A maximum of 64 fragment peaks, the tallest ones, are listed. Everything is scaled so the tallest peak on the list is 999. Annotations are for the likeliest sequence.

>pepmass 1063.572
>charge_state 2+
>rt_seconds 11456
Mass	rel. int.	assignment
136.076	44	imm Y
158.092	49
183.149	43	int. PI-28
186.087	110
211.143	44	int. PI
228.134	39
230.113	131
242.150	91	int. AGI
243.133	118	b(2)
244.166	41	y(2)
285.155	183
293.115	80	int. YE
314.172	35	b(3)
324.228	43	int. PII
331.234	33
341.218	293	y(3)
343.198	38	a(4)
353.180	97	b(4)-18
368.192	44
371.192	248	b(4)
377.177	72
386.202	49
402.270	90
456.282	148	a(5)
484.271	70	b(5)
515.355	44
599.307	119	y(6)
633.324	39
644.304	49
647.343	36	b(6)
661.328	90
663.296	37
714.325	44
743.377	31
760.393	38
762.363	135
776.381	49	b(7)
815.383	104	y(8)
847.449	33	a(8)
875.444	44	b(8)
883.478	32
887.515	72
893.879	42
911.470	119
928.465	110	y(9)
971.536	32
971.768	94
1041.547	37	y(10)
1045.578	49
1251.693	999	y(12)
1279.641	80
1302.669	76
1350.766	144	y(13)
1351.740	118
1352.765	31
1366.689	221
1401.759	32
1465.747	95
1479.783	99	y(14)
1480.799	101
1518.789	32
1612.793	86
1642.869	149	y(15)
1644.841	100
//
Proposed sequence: LEAGIYEVPIIITDSGNPPK
Assignment confidence: 99%
Modifications: none; Matched intensity: 55%; Cleavages seen: 13 of 19; Protein match: Cadherin-2 (CDH2, P19022); Observed mass: 2125.129 Da; Residues whose order the peaks leave open: L1-E2, P9-I10, T13-D14, S15-N17, P19-K20

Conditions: The sample comes from Homo sapiens. The sample: method: Q Exactive, LC-MS/MS. Fragmentation: HCD.